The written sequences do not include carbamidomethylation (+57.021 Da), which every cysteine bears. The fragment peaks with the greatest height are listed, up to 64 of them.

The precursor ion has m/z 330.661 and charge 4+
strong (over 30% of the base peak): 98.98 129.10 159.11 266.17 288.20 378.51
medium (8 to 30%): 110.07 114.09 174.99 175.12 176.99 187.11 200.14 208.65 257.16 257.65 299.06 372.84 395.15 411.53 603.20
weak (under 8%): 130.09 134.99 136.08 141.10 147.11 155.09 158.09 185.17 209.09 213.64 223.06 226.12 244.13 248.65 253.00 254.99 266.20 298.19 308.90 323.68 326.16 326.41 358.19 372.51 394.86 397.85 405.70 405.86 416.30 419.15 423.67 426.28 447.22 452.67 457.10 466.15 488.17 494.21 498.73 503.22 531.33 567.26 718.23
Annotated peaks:
| m/z | ion |
|---|---|
| 266.17 | y4++ |
| 288.20 | y2 |
| 175.12 | y1 |
| 208.65 | y3++ |
| 200.14 | y3-NH3++ |
| 257.65 | y4-NH3++ |
| 257.16 | y4-H2O++ |
| 326.41 | p-NH3++++ |
| 326.16 | p-H2O++++ |
| 416.30 | y3 |
| 323.68 | y5++ |
| 158.09 | y1-NH3 |
| 531.33 | y4 |
What it could be:
- [Gln->pyro-Glu]-QTFQGEDDKLR, probability 95%
Modified residues: cyclisation to pyroglutamate on the N-terminus
Chemical formula: C56H86N16O21
Share of listed intensity explained: 34%
Protein: Choline O-acetyltransferase (WBGene00101190, A0A2A6BY29)
Observed mass: 1318.615 Da
Residues the ladder does not order: Q1-E6

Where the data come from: Organisms in this study: Caenorhabditis briggsae and Pristionchus pacificus. The study tests whether the nematode GTSF-1 binds the RNA-dependent RNA polymerase RRF-3, rather than PIWI, across nematode species, and maps the binding domain. Immunoprecipitation with mass spectrometry of GTSF-1 from gravid adult lysates of C. briggsae and P. pacificus was compared with rabbit IgG control pull-downs or gtsf-1 deletion animals, with 4 biological replicates. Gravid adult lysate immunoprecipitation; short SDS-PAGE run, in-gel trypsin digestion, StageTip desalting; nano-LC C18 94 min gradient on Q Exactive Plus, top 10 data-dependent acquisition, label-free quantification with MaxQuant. Sample details: material: whole animals (gravid adults); genotype: wild type; treatment: IgG control (rabbit IgG); time: adult; extract: immunoprecipitation. The digestion used trypsin. The fragmentation method was HCD, and the measurements were made on Q Exactive Plus.